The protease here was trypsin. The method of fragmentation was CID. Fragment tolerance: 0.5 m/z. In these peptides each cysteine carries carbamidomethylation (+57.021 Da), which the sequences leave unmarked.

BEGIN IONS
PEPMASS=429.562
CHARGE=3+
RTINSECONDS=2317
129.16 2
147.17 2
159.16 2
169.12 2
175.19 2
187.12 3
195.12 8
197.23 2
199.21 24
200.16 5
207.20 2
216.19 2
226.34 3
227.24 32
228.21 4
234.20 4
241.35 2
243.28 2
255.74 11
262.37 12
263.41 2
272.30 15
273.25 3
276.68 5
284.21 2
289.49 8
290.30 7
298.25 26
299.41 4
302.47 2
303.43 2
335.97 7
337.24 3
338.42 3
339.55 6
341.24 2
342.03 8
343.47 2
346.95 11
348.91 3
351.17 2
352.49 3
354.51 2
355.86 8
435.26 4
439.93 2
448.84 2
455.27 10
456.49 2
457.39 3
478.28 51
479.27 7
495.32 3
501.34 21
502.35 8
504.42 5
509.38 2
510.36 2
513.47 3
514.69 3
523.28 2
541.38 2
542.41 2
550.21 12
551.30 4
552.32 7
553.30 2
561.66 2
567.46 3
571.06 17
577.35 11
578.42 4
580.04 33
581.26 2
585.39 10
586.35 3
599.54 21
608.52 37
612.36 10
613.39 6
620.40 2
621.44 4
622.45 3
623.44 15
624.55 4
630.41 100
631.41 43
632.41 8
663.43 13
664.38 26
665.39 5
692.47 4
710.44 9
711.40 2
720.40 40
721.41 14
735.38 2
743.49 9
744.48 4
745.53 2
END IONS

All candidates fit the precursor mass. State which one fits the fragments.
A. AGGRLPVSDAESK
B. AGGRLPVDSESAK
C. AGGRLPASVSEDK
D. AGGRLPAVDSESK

Answer C: AGGRLPASVSEDK.

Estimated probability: 0.99
Annotation: 147.17 [y1] | 478.28 [y4] | 577.35 [y5] | 664.38 [y6] | 735.38 [y7] | 580.04 [y11(2+)] | 608.52 [y12(2+)] | 455.27 [b5] | 552.32 [b6] | 623.44 [b7] | 710.44 [b8] | 599.54 [y12-18(2+)] | 346.95 [b8-18(2+)] | 571.06 [b12(2+) or y11-18(2+)] | 479.27 [y4+i] | 553.30 [b6+i] | 578.42 [y5+i] | 624.55 [b7+i] | 665.39 [y6+i] | 711.40 [b8+i]